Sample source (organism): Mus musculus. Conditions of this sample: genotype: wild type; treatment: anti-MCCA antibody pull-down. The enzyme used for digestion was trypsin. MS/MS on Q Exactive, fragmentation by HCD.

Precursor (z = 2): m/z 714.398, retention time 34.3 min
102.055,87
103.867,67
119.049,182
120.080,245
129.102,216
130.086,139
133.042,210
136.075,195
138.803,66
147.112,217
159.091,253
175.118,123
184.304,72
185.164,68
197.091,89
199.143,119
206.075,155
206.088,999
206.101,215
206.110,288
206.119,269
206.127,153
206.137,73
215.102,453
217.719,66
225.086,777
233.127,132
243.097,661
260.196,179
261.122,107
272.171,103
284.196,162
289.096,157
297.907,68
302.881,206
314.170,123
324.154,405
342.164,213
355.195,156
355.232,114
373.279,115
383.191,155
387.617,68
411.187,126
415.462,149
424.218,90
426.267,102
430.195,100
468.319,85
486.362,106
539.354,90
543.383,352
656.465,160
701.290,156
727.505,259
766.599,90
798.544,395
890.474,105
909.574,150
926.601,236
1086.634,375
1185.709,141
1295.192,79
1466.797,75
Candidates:
- (+26.02)-ESVC(+57.02)QAALGLILK 90%
Theoretical neutral mass: 1426.7854 Da
Intensity explained: 53%
From protein: Methylcrotonoyl-CoA carboxylase subunit alpha, mitochondrial (Mccc1, Q99MR8)
Observed mass: 1426.781 Da
Order not fixed by the main ion series: E1-S2
Explained peaks: imm E at 102.06, y1-H2O at 129.10, y1-NH3 at 130.09, imm C(cam) at 133.04, y1 at 147.11, a2 at 215.10, b2-H2O at 225.09, b2 at 243.10, y2 at 260.20, internal LGL at 284.20, internal C(+57.02)Q at 289.10, a3 at 314.17, b3-H2O at 324.15, b3 at 342.16, internal ALGL at 355.23, y3 at 373.28, y4 at 486.36, y5 at 543.38, y6 at 656.47, b6 at 701.29, y7 at 727.51, y8 at 798.54, y9-NH3 at 909.57, y9 at 926.60, y10 at 1086.63, y11 at 1185.71